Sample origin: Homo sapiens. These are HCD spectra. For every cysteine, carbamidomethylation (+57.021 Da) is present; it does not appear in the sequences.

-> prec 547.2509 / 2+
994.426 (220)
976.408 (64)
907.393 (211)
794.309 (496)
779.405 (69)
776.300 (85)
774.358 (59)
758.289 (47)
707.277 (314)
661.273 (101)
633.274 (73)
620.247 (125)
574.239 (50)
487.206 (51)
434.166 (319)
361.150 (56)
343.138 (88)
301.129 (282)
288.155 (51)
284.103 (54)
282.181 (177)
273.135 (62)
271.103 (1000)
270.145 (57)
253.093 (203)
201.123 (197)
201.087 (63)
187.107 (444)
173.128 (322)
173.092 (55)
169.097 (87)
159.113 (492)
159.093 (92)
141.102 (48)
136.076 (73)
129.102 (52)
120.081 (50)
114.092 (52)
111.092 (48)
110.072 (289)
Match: VSLSSWYHD (99%)
Chemical formula: C50H68N12O16; Intensity explained: 88%; Cleavages seen: 7 of 8; Source protein: Tumor necrosis factor ligand superfamily member 11 (TNFSF11, O14788); Precursor neutral mass: 1092.487 Da; Residues whose order the peaks leave open: H8-D9
Annotated peaks:
271.103 y2
794.309 y6
159.113 a2
187.107 b2
173.128 internal SL-CO
434.166 y3
707.277 y5
110.072 Imm-H
301.129 internal YH
994.426 y8
907.393 y7
253.093 y2-H2O
201.123 internal SL
282.181 b3-H2O
620.247 y4
159.093 Imm-W
343.138 internal SSW-H2O
169.097 b2-H2O
776.300 y6-H2O
136.076 Imm-Y
976.408 y8-H2O
273.135 internal YH-CO
270.145 internal SLS-H2O
361.150 internal SSW
288.155 internal SLS
487.206 internal WYH
574.239 internal SWYH